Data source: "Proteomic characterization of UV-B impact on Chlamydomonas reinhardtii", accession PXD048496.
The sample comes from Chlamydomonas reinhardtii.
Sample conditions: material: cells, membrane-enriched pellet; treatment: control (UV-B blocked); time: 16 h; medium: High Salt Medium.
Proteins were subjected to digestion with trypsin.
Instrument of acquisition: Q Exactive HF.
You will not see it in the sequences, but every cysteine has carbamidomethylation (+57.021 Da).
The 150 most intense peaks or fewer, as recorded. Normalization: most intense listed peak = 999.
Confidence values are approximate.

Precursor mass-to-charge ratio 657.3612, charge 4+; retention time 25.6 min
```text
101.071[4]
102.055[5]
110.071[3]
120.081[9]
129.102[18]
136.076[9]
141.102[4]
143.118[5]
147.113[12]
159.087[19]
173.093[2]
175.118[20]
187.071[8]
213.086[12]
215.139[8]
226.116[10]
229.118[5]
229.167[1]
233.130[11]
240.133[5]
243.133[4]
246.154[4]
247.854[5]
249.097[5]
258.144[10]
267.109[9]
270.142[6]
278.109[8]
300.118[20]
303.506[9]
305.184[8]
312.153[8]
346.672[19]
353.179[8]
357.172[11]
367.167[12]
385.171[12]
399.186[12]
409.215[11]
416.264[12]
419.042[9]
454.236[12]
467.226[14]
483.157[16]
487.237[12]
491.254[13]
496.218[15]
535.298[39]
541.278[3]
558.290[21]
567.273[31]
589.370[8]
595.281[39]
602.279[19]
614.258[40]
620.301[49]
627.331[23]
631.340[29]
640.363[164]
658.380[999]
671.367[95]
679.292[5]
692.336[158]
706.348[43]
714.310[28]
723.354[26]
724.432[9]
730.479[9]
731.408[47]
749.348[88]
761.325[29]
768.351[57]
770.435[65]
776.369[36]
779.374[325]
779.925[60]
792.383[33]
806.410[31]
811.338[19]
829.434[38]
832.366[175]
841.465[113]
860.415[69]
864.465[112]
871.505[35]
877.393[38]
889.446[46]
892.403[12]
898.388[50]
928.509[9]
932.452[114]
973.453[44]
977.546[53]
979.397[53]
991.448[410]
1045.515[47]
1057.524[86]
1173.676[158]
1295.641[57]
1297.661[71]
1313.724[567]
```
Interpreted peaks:
imm. Q: 101.071
imm. E: 102.055
imm. H: 110.071
y1-H2O: 129.102
y1: 147.113
y5: 535.298
b5: 558.290
b6: 671.367
b7: 770.435
b8: 841.465
y9: 864.465
y10: 977.546
y12: 1173.676
Putative peptide: KSDVQLVAVEPAESPVLSGGKPGPHK
Est. probability: 90%
Formula: C116H192N32O37
Order taken from the database: K1-Q5, V9-S14, P15-V16, S18-K21, P22-H25
Another precursor seems to contribute: EHSM(+15.99)IFAM(+15.99)PDSPGEFSR/3 at m/z 657.28, with y1 175.118, b2 267.109, y3 409.215, y5 595.281, b5 614.258, y6 692.336, b6 761.325, b7 832.366, b8 979.397, y9 991.448